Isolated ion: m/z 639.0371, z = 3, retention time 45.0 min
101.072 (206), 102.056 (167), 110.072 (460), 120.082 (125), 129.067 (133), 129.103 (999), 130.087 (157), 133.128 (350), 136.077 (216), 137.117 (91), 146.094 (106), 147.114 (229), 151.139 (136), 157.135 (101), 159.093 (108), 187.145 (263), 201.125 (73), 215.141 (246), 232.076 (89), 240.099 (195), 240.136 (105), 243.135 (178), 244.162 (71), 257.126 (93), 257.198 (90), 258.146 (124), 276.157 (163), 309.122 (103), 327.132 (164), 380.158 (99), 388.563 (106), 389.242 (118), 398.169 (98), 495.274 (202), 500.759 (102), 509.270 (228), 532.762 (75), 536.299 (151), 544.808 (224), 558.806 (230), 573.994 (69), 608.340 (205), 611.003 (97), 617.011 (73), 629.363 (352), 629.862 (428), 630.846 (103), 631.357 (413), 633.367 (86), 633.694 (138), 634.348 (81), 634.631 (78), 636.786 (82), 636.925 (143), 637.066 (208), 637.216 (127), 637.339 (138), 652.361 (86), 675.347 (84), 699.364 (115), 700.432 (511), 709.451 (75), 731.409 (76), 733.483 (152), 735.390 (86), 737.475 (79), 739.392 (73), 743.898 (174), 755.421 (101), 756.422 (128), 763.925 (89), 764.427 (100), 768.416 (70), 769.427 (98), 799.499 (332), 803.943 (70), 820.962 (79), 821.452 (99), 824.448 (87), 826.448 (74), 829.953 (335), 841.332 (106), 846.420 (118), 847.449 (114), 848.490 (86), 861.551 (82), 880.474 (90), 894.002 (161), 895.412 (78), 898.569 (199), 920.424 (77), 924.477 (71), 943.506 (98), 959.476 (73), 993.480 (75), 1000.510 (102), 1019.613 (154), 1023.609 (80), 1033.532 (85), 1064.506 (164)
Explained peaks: {"Imm-Q": 101.072, "Imm-E": 102.056, "Imm-H": 110.072, "Imm-F": 120.082, "b2++": 129.103, "y1-NH3": 130.087, "Imm-Y": 136.077, "y1": 147.114, "b2": 257.198, "y2-H2O": 258.146, "y2": 276.157, "y3": 389.242, "b9-NH3++": 500.759, "b9++": 509.270, "b10++": 558.806, "b11++": 608.340, "precursor-NH3+++": 633.367, "y6": 700.432, "b6-NH3": 735.390, "b14-NH3++": 755.421, "y14++": 756.422, "y7": 799.499, "y15++": 829.953, "b8": 880.474, "y16++": 894.002, "y8": 898.569, "b9-NH3": 1000.510}
Possible identities:
1. KKFGQYAGHVVPTILEK, very strong
Molecular formula: C90H143N23O23 | Calculated mass: 1914.0727 Da | Matched intensity: 39% | Protein: Cytoskeleton-associated protein 5 (CKAP5, Q14008) | Location: 353-369 | Neutral mass: 1914.089 Da

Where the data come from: Sample organism: Homo sapiens. Conditions of this sample: extract: whole proteome; method: triplex SILAC (light/medium/heavy), basic reversed-phase fractionation, Q Exactive; silac mix: light DMSO, medium lenalidomide 1 uM, heavy lenalidomide 10 uM; fraction: 20. The sample was digested using trypsin. The technique used to fragment the peptides was HCD.